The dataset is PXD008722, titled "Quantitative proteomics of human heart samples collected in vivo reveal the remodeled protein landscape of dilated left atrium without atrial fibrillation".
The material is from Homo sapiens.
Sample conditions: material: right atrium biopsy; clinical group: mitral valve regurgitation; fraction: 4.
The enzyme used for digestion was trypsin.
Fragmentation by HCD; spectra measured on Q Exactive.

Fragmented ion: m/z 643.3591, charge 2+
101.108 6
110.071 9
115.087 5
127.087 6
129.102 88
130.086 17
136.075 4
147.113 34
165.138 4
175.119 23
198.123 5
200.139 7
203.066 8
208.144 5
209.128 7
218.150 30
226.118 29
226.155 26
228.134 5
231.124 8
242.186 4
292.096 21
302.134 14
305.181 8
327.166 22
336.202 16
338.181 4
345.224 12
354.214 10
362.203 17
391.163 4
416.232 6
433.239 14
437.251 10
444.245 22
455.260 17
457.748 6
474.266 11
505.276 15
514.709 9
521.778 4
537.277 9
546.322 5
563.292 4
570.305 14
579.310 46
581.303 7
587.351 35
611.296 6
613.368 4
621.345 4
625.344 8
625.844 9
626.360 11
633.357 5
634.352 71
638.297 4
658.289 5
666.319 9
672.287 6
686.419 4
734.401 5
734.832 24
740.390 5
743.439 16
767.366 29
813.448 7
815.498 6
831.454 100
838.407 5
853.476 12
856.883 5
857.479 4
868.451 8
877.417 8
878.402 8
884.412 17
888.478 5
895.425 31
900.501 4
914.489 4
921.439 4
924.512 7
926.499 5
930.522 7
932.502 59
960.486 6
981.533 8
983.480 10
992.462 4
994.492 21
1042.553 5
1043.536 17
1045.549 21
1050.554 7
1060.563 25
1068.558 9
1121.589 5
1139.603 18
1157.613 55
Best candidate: KPQTPTSLAGSAK
Estimated probability: 99%
Modified residues: none; Calculated mass: 1284.7038 Da; Mass error: -0.1 ppm; Backbone bonds with an ion: 12 of 12; Protein's organism: Homo sapiens; Residues the ladder does not order: none
Peak identities:
147.113	y1
218.150	y2
305.181	y3
362.203	y4
433.239	y5
546.322	y6
633.357	y7
734.401	y8
831.454	y9
416.232	y9^2
932.502	y10
1060.563	y11
1157.613	y12
579.310	y12^2
226.155	b2
354.214	b3
455.260	b4
740.390	b7
853.476	b8
924.512	b9
981.533	b10
1068.558	b11
1139.603	b12
570.305	b12^2
129.102	y1-H2O
130.086	y1-NH3
200.139	y2-H2O
813.448	y9-H2O
914.489	y10-H2O
457.748	y10-H2O^2
1042.553	y11-H2O
1043.536	y11-NH3
521.778	y11-H2O^2
208.144	b2-H2O
209.128	b2-NH3
336.202	b3-H2O
437.251	b4-H2O
1050.554	b11-H2O
1121.589	b12-H2O
101.108	a1
634.352	parent-H2O^2
198.123	internal PQ-CO
226.118	internal PQ
327.166	internal PQT